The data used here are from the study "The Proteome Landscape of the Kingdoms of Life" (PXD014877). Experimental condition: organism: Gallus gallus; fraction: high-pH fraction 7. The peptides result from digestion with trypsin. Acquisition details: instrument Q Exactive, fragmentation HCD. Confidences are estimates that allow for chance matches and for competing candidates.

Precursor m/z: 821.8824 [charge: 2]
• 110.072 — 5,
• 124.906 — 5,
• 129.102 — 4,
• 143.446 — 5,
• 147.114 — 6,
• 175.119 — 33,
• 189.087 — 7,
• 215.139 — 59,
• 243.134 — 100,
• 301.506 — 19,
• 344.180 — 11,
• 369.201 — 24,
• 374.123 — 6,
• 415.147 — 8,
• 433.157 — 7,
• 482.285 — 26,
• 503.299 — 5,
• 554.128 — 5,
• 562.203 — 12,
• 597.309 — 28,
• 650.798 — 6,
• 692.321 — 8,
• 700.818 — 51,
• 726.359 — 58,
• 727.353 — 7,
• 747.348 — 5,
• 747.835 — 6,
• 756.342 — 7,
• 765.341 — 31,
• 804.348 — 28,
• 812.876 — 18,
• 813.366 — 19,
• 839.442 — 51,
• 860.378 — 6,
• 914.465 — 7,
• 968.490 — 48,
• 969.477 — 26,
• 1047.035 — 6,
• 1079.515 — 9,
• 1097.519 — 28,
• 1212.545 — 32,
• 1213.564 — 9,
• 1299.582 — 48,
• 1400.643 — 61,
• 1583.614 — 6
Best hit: IETSDEEIEDLH(cam)R (90%)
PTMs: carbamidomethylation on H12 | Chemical formula: C67H107N19O29 | Theoretical neutral mass: 1641.7482 Da | Precursor error: +1.2 ppm | Share of listed intensity explained: 80% | Backbone bonds with an ion: 12 of 12 | Protein match: Epoxide hydrolase 1 (EPHX1L, E1C7F4) | Protein's organism: Gallus gallus | Precursor neutral mass: 1641.750 Da | Residues whose order the peaks leave open: none
Identified fragments:
- b2, 243.134
- y11, 1400.643
- a2, 215.139
- y5, 726.359
- y11 2+, 700.818
- y6, 839.442
- y10, 1299.582
- y7, 968.490
- y1, 175.119
- y9, 1212.545
- y12 2+, 765.341
- y4, 597.309
- y8, 1097.519
- y3, 482.285
- y2, 369.201
- precursor-NH3 2+, 813.366
- precursor-H2O 2+, 812.876
- b3, 344.180
- y8-H2O, 1079.515
- y12-H2O 2+, 756.342
- int(TS), 189.087
- int(ETSD), 433.157
- int(DEE), 374.123
- H immonium, 110.072